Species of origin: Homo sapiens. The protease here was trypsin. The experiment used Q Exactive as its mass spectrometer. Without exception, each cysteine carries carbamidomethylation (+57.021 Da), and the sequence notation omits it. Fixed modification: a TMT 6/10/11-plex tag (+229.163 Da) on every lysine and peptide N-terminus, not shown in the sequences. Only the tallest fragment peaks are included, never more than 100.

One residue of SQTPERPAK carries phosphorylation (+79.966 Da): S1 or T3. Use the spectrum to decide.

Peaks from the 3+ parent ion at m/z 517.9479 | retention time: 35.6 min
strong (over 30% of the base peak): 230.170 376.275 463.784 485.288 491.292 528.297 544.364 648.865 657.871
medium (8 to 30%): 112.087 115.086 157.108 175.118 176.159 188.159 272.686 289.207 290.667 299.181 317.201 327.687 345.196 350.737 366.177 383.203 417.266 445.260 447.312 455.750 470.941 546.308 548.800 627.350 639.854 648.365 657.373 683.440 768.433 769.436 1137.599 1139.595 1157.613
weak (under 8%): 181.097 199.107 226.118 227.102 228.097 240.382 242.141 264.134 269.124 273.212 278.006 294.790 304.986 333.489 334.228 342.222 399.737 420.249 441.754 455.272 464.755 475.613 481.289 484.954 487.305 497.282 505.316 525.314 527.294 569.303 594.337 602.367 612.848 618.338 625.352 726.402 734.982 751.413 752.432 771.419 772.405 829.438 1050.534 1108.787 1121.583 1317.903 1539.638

SQT[Phospho]PERPAK, modified at T3. Checked against b1 at 317.201 and b2 at 445.260: T3 fits, no fit for S1.

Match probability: 99%
Interpreted peaks:
y3	544.364
parent-H3PO4^3+	485.288
cleaved tag	230.170
b3-H3PO4	528.297
y6^2+	463.784
y1	376.275
y2	447.312
b1	317.201
y4^2+	350.737
b2	445.260
imm(R-NH3)	112.087
b6-H3PO4^2+	455.750
a1	289.207
internal-PER	383.203
y3^2+	272.686
y4-NH3	683.440
a2	417.266
y4-NH3^2+	342.222
b4-H3PO4	625.352
y6-NH3^2+	455.272